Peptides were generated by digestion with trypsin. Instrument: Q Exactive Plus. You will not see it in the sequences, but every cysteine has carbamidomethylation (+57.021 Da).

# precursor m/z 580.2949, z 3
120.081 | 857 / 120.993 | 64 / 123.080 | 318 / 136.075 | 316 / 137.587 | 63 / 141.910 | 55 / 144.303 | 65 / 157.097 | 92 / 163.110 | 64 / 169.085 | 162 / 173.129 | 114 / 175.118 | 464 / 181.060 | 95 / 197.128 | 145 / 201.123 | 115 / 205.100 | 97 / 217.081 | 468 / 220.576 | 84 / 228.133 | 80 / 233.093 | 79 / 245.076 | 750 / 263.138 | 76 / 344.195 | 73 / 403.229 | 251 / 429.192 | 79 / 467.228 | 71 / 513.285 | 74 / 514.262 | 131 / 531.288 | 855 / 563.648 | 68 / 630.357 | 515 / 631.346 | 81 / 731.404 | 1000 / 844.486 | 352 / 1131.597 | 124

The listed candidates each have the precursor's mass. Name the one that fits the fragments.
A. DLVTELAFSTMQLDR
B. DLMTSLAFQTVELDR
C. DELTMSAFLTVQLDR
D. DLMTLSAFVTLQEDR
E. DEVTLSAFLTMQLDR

It's C: DELTMSAFLTVQLDR. Matching the b and y ions to the spectrum gives 3 for A, 3 for B, 7 for C, 1 for D and 4 for E.

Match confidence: firm
Fragment ions:
m/z 175.118: y1
m/z 403.229: y3
m/z 531.288: y4
m/z 630.357: y5
m/z 731.404: y6
m/z 844.486: y7
m/z 245.076: b2
m/z 514.262: y4-17
m/z 217.081: a2
m/z 173.129: internal TV-28
m/z 201.123: internal TV
m/z 205.100: internal TM-28
m/z 228.133: internal VQ
m/z 233.093: internal TM
m/z 120.081: imm F